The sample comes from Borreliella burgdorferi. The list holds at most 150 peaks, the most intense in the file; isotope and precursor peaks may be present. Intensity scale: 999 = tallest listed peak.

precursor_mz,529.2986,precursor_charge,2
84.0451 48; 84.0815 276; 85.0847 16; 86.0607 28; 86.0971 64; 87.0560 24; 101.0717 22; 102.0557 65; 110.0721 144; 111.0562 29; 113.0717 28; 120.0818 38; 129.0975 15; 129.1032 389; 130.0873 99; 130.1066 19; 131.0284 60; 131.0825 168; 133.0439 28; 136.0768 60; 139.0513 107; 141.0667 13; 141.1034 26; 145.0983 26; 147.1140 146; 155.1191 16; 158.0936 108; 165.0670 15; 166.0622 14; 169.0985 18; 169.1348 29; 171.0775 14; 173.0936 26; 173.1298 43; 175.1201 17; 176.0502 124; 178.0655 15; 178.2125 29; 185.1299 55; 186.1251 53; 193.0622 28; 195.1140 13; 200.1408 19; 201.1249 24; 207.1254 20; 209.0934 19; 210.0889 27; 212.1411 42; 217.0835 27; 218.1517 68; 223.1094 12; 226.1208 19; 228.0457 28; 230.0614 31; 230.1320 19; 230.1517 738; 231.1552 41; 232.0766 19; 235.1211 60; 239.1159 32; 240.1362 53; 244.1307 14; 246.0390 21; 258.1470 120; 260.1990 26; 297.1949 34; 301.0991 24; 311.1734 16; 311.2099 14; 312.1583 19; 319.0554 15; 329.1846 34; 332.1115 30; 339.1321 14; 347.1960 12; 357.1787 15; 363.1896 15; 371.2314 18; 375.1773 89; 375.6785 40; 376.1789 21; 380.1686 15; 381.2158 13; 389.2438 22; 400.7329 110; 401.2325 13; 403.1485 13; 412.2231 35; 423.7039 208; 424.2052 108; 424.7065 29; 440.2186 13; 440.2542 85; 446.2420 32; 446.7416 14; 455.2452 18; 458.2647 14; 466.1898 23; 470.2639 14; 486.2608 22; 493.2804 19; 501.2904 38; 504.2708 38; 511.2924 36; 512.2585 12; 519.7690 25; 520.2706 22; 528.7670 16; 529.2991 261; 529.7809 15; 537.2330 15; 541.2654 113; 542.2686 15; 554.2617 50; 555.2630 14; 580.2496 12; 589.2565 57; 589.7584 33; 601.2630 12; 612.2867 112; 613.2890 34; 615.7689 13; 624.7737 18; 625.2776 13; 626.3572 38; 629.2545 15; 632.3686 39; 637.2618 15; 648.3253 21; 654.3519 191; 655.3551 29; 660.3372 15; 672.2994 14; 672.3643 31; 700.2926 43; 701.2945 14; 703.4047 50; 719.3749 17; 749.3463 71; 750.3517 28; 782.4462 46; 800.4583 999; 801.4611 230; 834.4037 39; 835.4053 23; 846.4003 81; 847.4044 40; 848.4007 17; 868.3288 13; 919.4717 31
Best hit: AVSAN[Deamidated]PGLSLK, 98%
Elemental formula: C46H80N12O16; Mass error: +1.1 ppm; Measured neutral mass: 1056.583 Da; Stretches of unproven order: A1-S3, N5-P6, G7-S9
Fragment matches: 147.1140 y1+, 260.1990 y2+, 800.4583 y8+, 400.7329 y8++, 258.1470 b3+, 329.1846 b4+, 541.2654 b6+, 129.1032 y1-H2O+, 130.0873 y1-NH3+, 782.4462 y8-H2O+, 240.1362 b3-H2O+, 311.1734 b4-H2O+, 230.1517 a3+, 529.2991 precursor++, 371.2314 internal GLSL, 84.0815 imm. K-NH3, 86.0971 imm. L/I, 85.0847 imm. K-NH3 isotope, 130.1066 y1-H2O+ isotope, 231.1552 a3+ isotope, 401.2325 y8++ isotope, 542.2686 b6+ isotope, 801.4611 y8+ isotope